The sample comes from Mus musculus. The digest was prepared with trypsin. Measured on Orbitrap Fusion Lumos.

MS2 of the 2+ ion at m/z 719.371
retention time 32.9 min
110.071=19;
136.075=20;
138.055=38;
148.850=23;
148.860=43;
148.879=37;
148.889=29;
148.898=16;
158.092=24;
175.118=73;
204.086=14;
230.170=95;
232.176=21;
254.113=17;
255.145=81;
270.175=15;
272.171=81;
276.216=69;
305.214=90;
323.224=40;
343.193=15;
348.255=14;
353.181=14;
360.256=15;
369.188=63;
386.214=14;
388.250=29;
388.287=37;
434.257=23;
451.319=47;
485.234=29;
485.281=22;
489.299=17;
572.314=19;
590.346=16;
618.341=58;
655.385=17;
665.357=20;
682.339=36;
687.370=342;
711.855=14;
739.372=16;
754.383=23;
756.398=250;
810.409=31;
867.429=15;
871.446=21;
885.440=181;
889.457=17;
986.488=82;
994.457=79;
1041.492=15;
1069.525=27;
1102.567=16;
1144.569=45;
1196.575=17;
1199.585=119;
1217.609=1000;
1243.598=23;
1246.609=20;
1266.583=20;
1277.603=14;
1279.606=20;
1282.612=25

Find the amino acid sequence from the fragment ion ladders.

A precursor at m/z 719.371 with charge 2+ means a neutral mass of 1436.727 Da.

The y-ion series, read from the C-terminus, with a start of 19.018 (water plus a proton):
y1 175.118: +156.100 = R
y2 272.171: +97.053 = P
y3 386.214: +114.043 = N
y4 485.281: +99.067 = V
y5 572.314: +87.033 = S
y7 756.398: +184.084 = a gap consistent with P + S
y8 885.440: +129.042 = E
y9 986.488: +101.048 = T
From the final y ion to the whole peptide (MH+): 451.25 = M(+15.99) with the terminal +304.21

So far the sequence reads [TMTpro]-M[Oxidation]TE<gap 184.084>SVNPR, with masses in place of the unread parts.

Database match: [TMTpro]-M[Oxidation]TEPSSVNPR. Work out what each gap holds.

184.084 Da is PS, whose residues add up to 184.085.
Total: 1436.725 Da calculated, 1436.727 Da from the precursor.

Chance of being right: 0.99
What each peak is: 158.092 y1-NH3 | 175.118 y1 | 255.145 y2-NH3 | 272.171 y2 | 305.214 intact tag | 369.188 y3-NH3 | 386.214 y3 | 485.234 y9-NH3++ | 485.281 y4 | 489.299 b2-CH4SO | 572.314 y5 | 618.341 b3-CH4SO | 682.339 b3 | 687.370 prec-CH4SO++ | 739.372 y7-NH3 | 756.398 y7 | 867.429 y8-H2O | 885.440 y8 | 889.457 b6-CH4SO | 986.488 y9 | 1102.567 b8-CH4SO